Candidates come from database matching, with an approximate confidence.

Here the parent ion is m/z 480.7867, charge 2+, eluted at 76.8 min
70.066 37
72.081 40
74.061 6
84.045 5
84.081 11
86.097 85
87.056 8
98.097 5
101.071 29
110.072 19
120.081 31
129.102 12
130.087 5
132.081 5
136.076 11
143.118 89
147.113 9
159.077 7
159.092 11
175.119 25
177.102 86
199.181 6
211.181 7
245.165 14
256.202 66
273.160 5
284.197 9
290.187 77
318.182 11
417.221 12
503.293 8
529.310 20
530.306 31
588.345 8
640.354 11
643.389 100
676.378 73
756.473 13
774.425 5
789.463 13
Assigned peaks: {"y5+": 643.389, "a1+": 177.102, "Imm-L/I": 86.097, "a2+": 290.187, "y4+": 530.306, "Imm-F": 120.081, "Imm-Q": 101.071, "y1+": 175.119, "y6+": 756.473, "y3+": 417.221, "b2+": 318.182, "Imm-N": 87.056, "Imm-Q-NH3": 84.045}
Interpretation: (+57.02)-FILIQNR
Probability: 0.85
Mods: carbamidomethylation on the N-terminus | Molecular formula: C44H73N13O11 | Matched intensity: 50% | Cleavages seen: 5 of 6 | Protein match: AP-2 complex subunit sigma (AP2S1, P53680) | Position in protein: 4-10 | Species: Homo sapiens | Order not fixed by the main ion series: Q5-N6

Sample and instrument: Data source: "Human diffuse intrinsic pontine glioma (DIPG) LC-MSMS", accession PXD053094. The sample analysed here came from Homo sapiens. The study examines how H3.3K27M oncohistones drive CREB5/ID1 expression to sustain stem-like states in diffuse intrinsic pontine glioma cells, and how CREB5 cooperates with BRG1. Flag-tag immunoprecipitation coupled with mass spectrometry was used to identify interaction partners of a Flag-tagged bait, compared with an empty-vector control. The digesting enzyme was trypsin. The mass spectrometer used was Q Exactive HF, with HCD as the fragmentation method.